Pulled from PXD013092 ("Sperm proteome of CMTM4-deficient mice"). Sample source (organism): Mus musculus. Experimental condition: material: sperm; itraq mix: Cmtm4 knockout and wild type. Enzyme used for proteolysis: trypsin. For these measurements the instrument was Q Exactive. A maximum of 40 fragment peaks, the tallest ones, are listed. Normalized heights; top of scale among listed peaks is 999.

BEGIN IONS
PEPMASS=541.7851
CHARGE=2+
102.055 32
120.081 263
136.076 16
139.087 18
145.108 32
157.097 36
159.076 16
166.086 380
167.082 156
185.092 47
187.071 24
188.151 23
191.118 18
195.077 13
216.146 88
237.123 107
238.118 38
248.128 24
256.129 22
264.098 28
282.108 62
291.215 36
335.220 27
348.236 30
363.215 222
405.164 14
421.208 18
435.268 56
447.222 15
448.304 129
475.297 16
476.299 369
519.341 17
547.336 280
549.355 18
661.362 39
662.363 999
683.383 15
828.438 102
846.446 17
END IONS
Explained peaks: 662.363 -> b5, 166.086 -> y1, 476.299 -> b3, 547.336 -> b4, 120.081 -> imm F, 363.215 -> b2, 167.082 -> int(PS-H2O), 448.304 -> a3, 237.123 -> y2, 828.438 -> b7-H2O, 216.146 -> b1, 185.092 -> int(PS), 238.118 -> int(PSA-H2O), 157.097 -> int(PS-CO), 145.108 -> cleaved tag, 335.220 -> a2, 187.071 -> int(AD), 188.151 -> a1, 256.129 -> int(PSA), 421.208 -> y4, 846.446 -> b7, 519.341 -> a4, 159.076 -> int(SA), 447.222 -> int(FLAD)
Candidates, best first:
* (itraq4)-AFLADPSAF (99%)
PTMs: an iTRAQ 4-plex tag on the N-terminus; Precursor error: -0.9 ppm; Backbone bonds with an ion: 7 of 8; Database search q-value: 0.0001; Organism: Mus musculus; Precursor neutral mass: 1081.556 Da